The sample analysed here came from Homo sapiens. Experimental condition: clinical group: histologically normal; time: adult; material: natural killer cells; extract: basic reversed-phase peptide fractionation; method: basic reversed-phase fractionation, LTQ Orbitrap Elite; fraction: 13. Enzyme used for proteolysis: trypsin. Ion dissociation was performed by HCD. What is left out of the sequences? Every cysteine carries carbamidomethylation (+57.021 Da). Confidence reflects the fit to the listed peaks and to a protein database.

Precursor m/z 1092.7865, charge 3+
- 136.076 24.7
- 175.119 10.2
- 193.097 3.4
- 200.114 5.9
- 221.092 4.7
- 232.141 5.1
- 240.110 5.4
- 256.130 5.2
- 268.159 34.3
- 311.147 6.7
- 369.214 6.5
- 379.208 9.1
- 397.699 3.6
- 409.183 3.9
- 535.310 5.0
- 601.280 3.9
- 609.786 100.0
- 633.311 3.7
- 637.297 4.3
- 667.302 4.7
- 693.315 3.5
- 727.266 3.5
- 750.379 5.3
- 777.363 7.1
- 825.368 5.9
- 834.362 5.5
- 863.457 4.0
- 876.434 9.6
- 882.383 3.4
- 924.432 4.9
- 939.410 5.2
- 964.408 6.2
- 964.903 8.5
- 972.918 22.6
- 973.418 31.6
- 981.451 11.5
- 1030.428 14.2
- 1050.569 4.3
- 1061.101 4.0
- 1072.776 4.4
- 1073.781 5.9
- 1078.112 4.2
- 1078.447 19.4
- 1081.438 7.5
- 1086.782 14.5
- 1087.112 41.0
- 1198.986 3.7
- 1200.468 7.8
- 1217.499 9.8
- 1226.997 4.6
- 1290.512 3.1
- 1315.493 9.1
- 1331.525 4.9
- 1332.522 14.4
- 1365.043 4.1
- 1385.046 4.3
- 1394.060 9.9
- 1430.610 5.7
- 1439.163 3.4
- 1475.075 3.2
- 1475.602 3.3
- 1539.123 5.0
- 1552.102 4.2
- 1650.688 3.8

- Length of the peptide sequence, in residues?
  The peptide is 30 residues long.

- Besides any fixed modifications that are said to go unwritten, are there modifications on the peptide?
  Yes. Modification(s): carbamylation on the N-terminus.

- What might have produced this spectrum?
  [Carbamyl]-RGAYGGGYGGYDDYNGYNDGYGFGSDRFGR - 0.99

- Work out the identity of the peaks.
  immonium Y at 136.08, y1 at 175.12, int. YG-CO at 193.10, b1 at 200.11, int. YG at 221.09, y2 at 232.14, b2-NH3 at 240.11, y4 2+ at 268.16, b3-NH3 at 311.15, y3 at 379.21, y7 2+ at 397.70, y4 at 535.31, y11 2+ at 609.79, y5-NH3 at 633.31, y12 2+ at 667.30, y7-NH3 at 777.36, b8 at 825.37, y15 2+ at 834.36, b9 at 882.38, y8-NH3 at 924.43, b10 at 939.41, y17-NH3 2+ at 964.41, y17-NH3 2+ 13C at 964.90, y17 2+ at 972.92, y17 2+ 13C at 973.42, y9-NH3 at 981.45, y18 2+ at 1030.43, prec-H2O 3+ at 1086.78, prec-NH3 3+ at 1087.11, b12-NH3 at 1200.47, b12 at 1217.50, b13-NH3 at 1315.49, b13 at 1332.52, y25 2+ at 1365.04, y26-NH3 2+ at 1385.05, y13-NH3 at 1430.61, y29 2+ at 1539.12, y15-NH3 at 1650.69

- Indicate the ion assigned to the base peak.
  The ion observed at m/z 609.786 is y11 2+. It represents the last 11 residues (GYGFGSDRFGR), charge 2+.

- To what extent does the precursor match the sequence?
  The theoretical m/z is 1092.7857, which gives an error of +0.7 ppm.

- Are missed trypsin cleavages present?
  2, located after R1 and R27.